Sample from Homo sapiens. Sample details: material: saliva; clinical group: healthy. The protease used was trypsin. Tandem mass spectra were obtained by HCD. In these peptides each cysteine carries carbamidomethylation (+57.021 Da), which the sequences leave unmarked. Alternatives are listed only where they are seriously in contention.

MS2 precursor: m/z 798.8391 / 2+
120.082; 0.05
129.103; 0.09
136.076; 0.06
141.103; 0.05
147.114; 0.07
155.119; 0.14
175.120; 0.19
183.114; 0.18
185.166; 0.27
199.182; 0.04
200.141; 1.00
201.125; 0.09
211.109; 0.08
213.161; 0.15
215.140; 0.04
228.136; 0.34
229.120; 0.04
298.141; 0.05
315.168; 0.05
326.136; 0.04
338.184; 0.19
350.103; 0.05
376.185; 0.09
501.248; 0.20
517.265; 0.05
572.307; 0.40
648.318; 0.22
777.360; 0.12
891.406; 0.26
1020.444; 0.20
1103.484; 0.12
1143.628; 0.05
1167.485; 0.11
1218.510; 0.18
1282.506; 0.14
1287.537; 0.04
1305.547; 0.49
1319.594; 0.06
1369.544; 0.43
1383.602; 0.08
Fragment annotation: y1 +R (175.120), y2 +Y (338.184), y3 +Y (501.248), y4 +F (648.318), y5 +E (777.360), y6 +N (891.406), y7 +E (1020.444), y8 +M[Oxidation] (1167.485), y9 +D (1282.506), y10 +S (1369.544), b2 +NL (228.136), b3 +S (315.168), y8-CH4SO (1103.484), y9-CH4SO (1218.510), y10-CH4SO (1305.547), b2-NH3 (211.109), b3-NH3 (298.141), a2 (200.141), internal-LS-H2O (183.114), internal-LS (201.125), internal-SDM[Oxidation] (350.103), imm. F (120.082), imm. Y (136.076)
Assignment: NLSDM[Oxidation]ENEFYYR - 0.99
Elemental formula: C69H97N17O25S; Theoretical neutral mass: 1595.6562 Da; Backbone bonds with an ion: 10 of 11; Residues the ladder does not order: N1-L2